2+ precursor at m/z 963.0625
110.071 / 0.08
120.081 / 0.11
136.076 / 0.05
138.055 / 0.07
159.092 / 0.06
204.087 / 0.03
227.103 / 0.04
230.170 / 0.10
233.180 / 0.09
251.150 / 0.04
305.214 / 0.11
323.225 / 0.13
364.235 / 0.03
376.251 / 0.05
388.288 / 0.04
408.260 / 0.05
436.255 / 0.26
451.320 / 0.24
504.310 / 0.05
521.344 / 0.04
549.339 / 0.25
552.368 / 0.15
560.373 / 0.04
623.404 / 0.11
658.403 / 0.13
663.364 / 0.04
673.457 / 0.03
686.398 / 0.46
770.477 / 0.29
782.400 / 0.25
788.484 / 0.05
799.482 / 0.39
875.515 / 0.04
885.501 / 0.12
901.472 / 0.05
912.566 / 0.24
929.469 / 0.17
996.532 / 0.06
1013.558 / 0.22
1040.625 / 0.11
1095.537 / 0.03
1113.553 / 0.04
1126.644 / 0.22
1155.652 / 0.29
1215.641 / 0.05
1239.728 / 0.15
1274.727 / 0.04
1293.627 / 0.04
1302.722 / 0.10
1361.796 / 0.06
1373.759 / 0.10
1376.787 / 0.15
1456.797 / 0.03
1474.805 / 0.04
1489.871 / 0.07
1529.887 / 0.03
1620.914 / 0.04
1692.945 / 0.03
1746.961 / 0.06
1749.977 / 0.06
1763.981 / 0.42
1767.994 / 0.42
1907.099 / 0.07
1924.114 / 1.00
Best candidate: (+304.21)-MLHLIQDFATK(+304.21) (99%)
Molecular formula: C76[13C]14H147N17[15N]4O22S
Calculated mass: 1924.1101 Da
Precursor error: +0.2 ppm
Matched intensity: 56%
Backbone bonds with an ion: 10 of 10
Protein match: Isoleucine--tRNA ligase, mitochondrial (Iars2, A0A0G2K261)
Position in protein: 759-769
Protein's organism: Rattus norvegicus
Order taken from the database: none
Marked peaks: 451.32 -> y(1), 552.37 -> y(2), 623.40 -> y(3), 770.48 -> y(4), 885.50 -> y(5), 1013.56 -> y(6), 1126.64 -> y(7), 1239.73 -> y(8), 1376.79 -> y(9), 1489.87 -> y(10), 436.26 -> b(1), 549.34 -> b(2), 686.40 -> b(3), 799.48 -> b(4), 912.57 -> b(5), 1040.63 -> b(6), 1155.65 -> b(7), 1302.72 -> b(8), 1373.76 -> b(9), 1474.81 -> b(10), 996.53 -> y(6)-NH3, 1456.80 -> b(10)-H2O, 408.26 -> a(1), 521.34 -> a(2), 658.40 -> a(3), 1274.73 -> a(8), 251.15 -> internal LH, 364.24 -> internal LHL, 110.07 -> Imm-H, 120.08 -> Imm-F, 305.21 -> cleaved tag

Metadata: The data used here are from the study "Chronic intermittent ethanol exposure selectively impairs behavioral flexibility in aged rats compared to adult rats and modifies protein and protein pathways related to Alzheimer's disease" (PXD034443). Sample origin: Rattus norvegicus. Sample details: material: hippocampus; time: aged (70 weeks old at start); tmt mix: ethanol gavage and water gavage rats; fraction: 21. Protease: trypsin. Acquisition instrument: Q Exactive HF.